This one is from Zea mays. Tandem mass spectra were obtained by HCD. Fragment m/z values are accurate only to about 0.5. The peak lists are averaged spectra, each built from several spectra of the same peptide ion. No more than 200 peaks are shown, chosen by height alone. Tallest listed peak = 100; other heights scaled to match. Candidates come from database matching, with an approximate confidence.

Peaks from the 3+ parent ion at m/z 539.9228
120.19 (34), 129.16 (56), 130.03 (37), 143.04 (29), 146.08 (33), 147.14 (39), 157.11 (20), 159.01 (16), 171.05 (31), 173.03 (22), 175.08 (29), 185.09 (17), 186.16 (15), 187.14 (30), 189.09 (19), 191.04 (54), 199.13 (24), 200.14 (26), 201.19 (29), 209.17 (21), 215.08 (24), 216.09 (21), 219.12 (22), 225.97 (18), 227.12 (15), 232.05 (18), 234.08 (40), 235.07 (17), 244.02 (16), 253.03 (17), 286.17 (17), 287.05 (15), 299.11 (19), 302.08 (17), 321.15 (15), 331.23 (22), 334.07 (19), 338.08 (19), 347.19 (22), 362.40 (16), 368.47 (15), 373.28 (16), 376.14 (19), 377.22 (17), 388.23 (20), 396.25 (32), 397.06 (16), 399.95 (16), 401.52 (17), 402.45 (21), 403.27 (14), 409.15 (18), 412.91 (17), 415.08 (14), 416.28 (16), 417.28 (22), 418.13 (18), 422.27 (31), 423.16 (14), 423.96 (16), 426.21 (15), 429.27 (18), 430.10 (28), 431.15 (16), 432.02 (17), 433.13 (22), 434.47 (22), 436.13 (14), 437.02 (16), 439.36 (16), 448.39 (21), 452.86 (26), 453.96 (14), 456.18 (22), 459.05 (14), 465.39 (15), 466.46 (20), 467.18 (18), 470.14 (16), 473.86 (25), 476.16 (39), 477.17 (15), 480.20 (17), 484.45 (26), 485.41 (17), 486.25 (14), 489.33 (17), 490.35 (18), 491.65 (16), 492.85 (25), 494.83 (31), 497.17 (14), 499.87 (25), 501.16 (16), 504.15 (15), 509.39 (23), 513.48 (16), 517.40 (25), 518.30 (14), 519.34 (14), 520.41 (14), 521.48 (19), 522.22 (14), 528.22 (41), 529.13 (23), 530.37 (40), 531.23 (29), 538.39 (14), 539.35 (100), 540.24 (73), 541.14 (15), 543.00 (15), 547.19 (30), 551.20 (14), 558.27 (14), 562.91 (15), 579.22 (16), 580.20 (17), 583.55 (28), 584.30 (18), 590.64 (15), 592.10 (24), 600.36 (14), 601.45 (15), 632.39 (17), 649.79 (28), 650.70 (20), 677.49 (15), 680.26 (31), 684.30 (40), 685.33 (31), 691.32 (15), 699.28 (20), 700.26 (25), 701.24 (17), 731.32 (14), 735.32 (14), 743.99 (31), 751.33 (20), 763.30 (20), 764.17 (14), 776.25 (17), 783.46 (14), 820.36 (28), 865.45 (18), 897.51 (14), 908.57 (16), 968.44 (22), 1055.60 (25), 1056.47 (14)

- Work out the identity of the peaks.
  147.14: y1
234.08: y2
347.19: y3
476.16: y4
547.19: y5
684.30: y6
783.46: y7
897.51: y8
968.44: y9
1055.60: y10
528.22: y10++
649.79: y12++
700.26: y13++
743.99: y14++
219.12: b2
191.04: a2
477.17: y4 M+1
1056.47: y10 M+1

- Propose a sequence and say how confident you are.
  MSTDQSANVHAELSK, 0.99

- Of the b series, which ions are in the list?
  b2.

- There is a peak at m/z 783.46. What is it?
  The ion y7 gives the peak at m/z 783.46; it corresponds to the last 7 residues (VHAELSK), charge 1+.

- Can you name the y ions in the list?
  y1, y2, y3, y4, y5, y6, y7, y8, y9, y10, y12, y13 and y14.